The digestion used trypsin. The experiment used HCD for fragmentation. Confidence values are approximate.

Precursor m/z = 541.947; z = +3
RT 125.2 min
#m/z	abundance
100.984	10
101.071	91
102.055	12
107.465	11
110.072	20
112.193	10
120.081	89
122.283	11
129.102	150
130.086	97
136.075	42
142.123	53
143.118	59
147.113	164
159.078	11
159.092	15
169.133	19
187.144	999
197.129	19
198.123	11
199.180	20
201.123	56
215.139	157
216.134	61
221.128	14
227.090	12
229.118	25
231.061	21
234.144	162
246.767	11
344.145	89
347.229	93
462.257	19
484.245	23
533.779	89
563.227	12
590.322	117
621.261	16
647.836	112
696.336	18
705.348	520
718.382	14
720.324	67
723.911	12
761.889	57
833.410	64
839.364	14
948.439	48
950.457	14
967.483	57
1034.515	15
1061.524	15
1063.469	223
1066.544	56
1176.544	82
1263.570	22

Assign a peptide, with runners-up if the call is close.
TLDDIVGRYEDLSK
Estimated confidence: near certain, 99%

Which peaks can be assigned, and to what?
147.113 is y1 | 234.144 is y2 | 347.229 is y3 | 462.257 is y4 | 967.483 is y8 | 484.245 is y8^2 | 1066.544 is y9 | 533.779 is y9^2 | 590.322 is y10^2 | 647.836 is y11^2 | 705.348 is y12^2 | 761.889 is y13^2 | 215.139 is b2 | 129.102 is y1-H2O | 130.086 is y1-NH3 | 216.134 is y2-H2O | 950.457 is y8-NH3 | 696.336 is y12-H2O^2 | 197.129 is b2-H2O | 187.144 is a2 | 201.123 is LS internal | 229.118 is LD internal | 231.061 is DD internal | 344.145 is LDD internal | 102.055 is immonium E | 136.075 is immonium Y